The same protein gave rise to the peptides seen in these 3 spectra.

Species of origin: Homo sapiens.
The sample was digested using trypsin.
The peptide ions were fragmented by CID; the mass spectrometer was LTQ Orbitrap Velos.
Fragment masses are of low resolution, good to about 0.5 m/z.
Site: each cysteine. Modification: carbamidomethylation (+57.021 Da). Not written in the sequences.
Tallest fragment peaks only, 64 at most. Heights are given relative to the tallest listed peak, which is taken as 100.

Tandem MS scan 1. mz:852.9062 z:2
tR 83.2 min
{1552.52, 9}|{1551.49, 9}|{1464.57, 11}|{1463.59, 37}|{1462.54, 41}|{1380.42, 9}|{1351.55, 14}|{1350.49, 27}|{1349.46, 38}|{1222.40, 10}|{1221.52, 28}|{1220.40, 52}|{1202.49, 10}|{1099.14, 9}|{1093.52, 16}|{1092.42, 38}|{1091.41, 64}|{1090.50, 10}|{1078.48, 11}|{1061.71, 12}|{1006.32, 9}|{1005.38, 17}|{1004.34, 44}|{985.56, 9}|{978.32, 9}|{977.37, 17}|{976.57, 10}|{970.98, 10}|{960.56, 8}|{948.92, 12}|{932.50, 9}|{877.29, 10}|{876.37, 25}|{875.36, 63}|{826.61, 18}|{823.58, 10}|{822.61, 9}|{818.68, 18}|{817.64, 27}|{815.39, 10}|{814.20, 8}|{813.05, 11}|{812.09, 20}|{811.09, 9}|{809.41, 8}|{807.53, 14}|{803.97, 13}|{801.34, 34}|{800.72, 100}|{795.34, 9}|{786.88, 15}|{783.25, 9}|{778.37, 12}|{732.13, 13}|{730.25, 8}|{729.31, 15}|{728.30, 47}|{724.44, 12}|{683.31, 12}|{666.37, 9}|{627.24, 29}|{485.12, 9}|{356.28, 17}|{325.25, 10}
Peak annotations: 325.25 is y3; 356.28 is b3; 485.12 is b4; 627.24 is y6; 683.31 is b6-H2O; 728.30 is y7; 729.31 is y7 isotope; 875.36 is y8; 876.37 is y8 isotope; 977.37 is b8; 978.32 is b8 isotope; 1004.34 is y9; 1005.38 is y9 isotope; 1078.48 is b9; 1091.41 is y10; 1092.42 is y10 isotope; 1202.49 is y11-H2O; 1220.40 is y11; 1221.52 is y11 isotope; 1349.46 is y12; 1350.49 is y12 isotope; 1380.42 is b12; 1462.54 is y13; 1463.59 is y13 isotope
Best candidate: NQLEESEFTCAAAVK[+8.0142]
Certainty: 99%

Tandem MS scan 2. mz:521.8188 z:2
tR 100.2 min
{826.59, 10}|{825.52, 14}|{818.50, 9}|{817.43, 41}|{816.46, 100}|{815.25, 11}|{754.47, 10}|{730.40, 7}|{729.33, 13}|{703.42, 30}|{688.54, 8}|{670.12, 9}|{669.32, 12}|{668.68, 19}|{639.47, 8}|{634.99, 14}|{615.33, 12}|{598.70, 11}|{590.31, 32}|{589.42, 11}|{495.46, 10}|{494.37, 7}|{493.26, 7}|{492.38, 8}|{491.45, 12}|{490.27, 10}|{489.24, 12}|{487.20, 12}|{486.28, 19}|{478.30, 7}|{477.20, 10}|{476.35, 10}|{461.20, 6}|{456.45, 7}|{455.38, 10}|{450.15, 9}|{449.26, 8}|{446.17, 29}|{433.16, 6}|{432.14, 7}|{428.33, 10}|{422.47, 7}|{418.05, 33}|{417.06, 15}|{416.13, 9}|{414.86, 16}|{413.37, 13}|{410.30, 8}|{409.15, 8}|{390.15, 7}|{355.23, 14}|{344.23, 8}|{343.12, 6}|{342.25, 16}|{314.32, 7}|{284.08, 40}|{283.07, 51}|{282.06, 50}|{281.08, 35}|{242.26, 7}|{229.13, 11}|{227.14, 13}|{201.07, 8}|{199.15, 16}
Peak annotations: 199.15 is a2; 227.14 is b2; 242.26 is y2; 314.32 is b3; 355.23 is y3; 410.30 is b4-H2O; 428.33 is b4; 615.33 is y5; 729.33 is y6; 730.40 is y6 isotope; 816.46 is y7; 817.43 is y7 isotope
Best candidate: IISNLFLGR[+10.0083]
Certainty: 98%

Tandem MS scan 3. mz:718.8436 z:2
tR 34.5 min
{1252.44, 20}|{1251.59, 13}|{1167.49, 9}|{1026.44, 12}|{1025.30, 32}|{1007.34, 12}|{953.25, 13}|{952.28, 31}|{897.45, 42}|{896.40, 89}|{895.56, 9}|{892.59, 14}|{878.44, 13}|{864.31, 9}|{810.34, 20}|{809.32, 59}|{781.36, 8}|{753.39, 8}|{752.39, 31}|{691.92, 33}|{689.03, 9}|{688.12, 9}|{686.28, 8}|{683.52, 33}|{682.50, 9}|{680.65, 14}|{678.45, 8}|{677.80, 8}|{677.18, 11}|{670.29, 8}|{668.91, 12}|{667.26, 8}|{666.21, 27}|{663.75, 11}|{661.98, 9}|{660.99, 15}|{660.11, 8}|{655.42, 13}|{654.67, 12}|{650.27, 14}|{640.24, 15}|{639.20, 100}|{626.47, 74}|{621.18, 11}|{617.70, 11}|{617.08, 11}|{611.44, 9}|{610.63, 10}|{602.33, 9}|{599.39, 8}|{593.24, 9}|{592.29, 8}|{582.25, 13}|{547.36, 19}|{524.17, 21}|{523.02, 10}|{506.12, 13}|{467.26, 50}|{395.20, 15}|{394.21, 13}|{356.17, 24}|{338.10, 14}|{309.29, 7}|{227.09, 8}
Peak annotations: 309.29 is y3; 394.21 is b4-H2O; 395.20 is b4-NH3; 467.26 is y5; 524.17 is b5-NH3; 582.25 is y6; 626.47 is y13^2+; 639.20 is y7; 640.24 is y7 isotope; 654.67 is y14^2+; 752.39 is y8; 753.39 is y8 isotope; 781.36 is b8-NH3; 809.32 is y9; 810.34 is y9 isotope; 896.40 is y10; 897.45 is y10 isotope; 952.28 is b10-H2O; 953.25 is b10-H2O isotope; 1025.30 is y11; 1026.44 is y11 isotope; 1167.49 is b13-H2O; 1251.59 is y13
Best candidate: QGPEESGLGDGTGPK[+8.0142]
Certainty: 99%

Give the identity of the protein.
Unconventional myosin-XVIIIa (MYO18A, Q92614).